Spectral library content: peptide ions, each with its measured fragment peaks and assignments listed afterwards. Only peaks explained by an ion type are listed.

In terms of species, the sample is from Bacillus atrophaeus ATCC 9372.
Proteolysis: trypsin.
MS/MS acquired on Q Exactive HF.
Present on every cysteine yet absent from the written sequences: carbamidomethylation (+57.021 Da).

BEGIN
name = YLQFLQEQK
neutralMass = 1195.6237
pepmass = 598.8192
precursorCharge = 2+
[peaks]
84.045,23 (imm(E-18))
84.081,27 (imm(K-17))
86.097,78 (imm(L/I))
101.071,37 (imm(Q))
120.081,14 (imm(F))
129.102,39 (y1-18)
130.086,15 (y1-17)
136.076,100 (imm(Y))
147.113,27 (y1)
242.149,14 (internal LQ)
249.159,90 (a2)
257.159,6 (y2-18)
258.110,10 (internal QE)
258.142,10 (y2-17)
275.171,12 (y2)
277.154,17 (b2)
386.203,11 (y3-18)
389.219,7 (internal LQF)
404.214,12 (y3)
451.740,18 (y7-18^2)
515.249,10 (y4-17)
532.272,10 (y4)
645.358,17 (y5)
792.424,46 (y6)
902.468,12 (y7-18)
903.455,27 (y7-17)
920.484,26 (y7)
END
Conf.: confident